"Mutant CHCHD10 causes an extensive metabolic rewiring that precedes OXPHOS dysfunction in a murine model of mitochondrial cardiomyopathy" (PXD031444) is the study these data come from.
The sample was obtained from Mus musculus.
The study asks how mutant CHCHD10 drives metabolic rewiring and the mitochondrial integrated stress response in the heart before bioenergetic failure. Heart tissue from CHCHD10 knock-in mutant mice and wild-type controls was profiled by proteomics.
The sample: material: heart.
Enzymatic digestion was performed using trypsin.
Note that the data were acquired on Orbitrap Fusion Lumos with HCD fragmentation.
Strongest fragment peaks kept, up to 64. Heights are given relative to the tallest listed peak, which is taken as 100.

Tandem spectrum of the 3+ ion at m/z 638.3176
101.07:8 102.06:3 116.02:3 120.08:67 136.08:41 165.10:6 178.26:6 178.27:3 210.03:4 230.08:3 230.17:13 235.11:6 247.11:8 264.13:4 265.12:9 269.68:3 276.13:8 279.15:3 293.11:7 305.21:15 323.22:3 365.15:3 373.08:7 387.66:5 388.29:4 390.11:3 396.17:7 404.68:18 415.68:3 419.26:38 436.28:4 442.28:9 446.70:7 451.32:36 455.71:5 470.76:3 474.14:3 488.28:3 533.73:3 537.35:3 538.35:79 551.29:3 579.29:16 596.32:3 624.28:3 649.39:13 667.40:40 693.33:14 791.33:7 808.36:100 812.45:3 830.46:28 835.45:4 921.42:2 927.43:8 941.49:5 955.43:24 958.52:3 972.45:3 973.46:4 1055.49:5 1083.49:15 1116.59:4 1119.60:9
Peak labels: 451.32 (y1 +K[+304.2071]); 538.35 (y2 +S); 269.68 (y2++); 667.40 (y3 +E); 830.46 (y4 +Y); 958.52 (y5 +Q); 419.26 (b1 +[+304.2071]-N); 579.29 (b2 +C[+57.0215]); 693.33 (b3 +N); 808.36 (b4 +D); 955.43 (b5 +F); 1083.49 (b6 +Q); 649.39 (y3-H2O); 812.45 (y4-H2O); 941.49 (y5-NH3); 470.76 (y5-H2O++); 791.33 (b4-NH3); 551.29 (a2); 927.43 (a5); 1055.49 (a6); 230.08 (int. ND); 265.12 (int. YE-CO); 276.13 (int. FQ); 293.11 (int. YE); 390.11 (int. C[+57.0215]ND); 101.07 (immonium Q); 102.06 (immonium E); 120.08 (immonium F); 136.08 (immonium Y); 305.21 (tag ion)
What it could be:
1. [+304.2071]-NC[+57.0215]NDFQYESK[+304.2071], probability 0.99
Mods: a TMTpro tag on the N-terminus, carbamidomethylation on C2 and a TMTpro tag on K10
Molecular formula: C70[13C]14H127N17[15N]4O27S
Monoisotopic mass: 1911.9282 Da
From protein: 14-3-3 protein eta (Ywhah, P68510)
Location: 111-120
Organism: Mus musculus
Order not shown by the fragments: none